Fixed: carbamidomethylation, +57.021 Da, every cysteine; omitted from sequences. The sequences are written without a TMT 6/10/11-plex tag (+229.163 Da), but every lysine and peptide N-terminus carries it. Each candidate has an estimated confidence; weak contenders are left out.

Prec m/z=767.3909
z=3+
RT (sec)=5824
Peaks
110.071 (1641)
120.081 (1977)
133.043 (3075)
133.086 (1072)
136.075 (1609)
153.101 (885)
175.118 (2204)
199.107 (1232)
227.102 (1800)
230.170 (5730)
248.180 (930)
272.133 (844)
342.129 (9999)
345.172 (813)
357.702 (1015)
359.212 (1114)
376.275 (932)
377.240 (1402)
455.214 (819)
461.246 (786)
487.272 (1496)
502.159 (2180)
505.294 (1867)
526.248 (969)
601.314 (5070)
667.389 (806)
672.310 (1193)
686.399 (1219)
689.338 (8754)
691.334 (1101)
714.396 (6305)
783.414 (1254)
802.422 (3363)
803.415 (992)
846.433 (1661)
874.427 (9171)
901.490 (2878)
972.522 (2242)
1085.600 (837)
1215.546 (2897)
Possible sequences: {"EQNICPEDLAVIPMTANR": "99%"}
Modified residues: only the fixed ones; Monoisotopic mass: 2299.1503 Da; Precursor mass error: +0.2 ppm; Explained intensity: 82%; From protein: Prolactin-inducible protein homolog (PIP, F6V6R7); Residues: 119-136; Taxon: Equus caballus; Order not shown by the fragments: P6-D8, P13-M14, T15-N17
Annotation: 133.043 immonium C(cam), 175.118 y1, 199.107 PE-CO internal, 227.102 PE internal, 230.170 tag ion, 272.133 y2-NH3, 342.129 PED internal, 345.172 y6 2+, 359.212 b1, 455.214 PEDL internal, 461.246 y4, 487.272 b2, 502.159 CPED internal, 526.248 PEDLA internal, 601.314 b3, 672.310 y6-NH3, 686.399 a4, 689.338 y6, 714.396 b4, 802.422 y7, 846.433 a5, 874.427 b5, 901.490 y8, 972.522 y9, 1085.600 y10, 1215.546 b8

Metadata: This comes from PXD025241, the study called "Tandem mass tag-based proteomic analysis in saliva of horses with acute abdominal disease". Organism(s): Equus caballus. The sample: material: saliva; mixed conditions: acute abdominal disease and healthy horses with pooled internal standard. Proteolysis: trypsin. Spectra were acquired on Q Exactive Plus.